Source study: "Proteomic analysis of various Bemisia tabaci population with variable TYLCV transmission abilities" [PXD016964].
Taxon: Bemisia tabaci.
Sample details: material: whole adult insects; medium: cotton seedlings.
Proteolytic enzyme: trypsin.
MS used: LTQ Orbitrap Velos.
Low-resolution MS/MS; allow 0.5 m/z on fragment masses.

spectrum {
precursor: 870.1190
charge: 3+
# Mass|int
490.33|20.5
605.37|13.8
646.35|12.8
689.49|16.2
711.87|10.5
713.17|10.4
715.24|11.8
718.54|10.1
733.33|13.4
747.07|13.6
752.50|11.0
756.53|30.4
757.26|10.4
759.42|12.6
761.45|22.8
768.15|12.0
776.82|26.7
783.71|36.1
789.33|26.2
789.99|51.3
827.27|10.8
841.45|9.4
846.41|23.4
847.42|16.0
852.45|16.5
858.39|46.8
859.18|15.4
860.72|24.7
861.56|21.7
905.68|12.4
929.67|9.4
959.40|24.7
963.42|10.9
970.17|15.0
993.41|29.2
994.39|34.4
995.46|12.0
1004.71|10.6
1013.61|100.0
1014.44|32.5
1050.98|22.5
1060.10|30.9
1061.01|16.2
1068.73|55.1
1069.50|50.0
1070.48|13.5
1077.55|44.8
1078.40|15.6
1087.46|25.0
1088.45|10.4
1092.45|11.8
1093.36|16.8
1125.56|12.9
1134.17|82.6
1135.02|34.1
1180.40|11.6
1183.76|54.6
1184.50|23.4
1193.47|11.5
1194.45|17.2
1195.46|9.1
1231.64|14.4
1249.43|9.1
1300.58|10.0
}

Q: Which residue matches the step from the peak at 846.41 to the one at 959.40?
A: The spacing of 112.99 matches leucine or isoleucine (L/I), whose residue mass is 113.08.

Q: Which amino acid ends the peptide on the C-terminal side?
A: Lysine (K).

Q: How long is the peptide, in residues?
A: Length: 22 residues.

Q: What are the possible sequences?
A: EIVIQSEEDHKNVQLLQDTLEK [confident, 99%]

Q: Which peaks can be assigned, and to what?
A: 1013.61 (y17++); 1134.17 (y19++); 1183.76 (y20++); 1077.55 (y18++); 783.71 (y13++); 1060.10 (b18++); 756.53 (y19+++); 1087.46 (y9); 959.40 (y8); 846.41 (y7); 761.45 (b13++); 490.33 (y4); 847.42 (y7 M+1); 970.17 (y16++); 605.37 (y5); 733.33 (y6); 905.68 (y15++); 715.24 (y6-H2O or y12++); 1180.40 (b10); 827.27 (y21+++); 711.87 (b12++); 1088.45 (y9 M+1); 1300.58 (y11)

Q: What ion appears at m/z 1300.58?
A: The peak at m/z 1300.58 comes from y11, that is, the last 11 residues (NVQLLQDTLEK), charge 1+.

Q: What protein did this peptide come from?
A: Myosin tail domain-containing protein (BEMITA_LOCUS10627, A0A9P0ADE7), residues 529 to 550.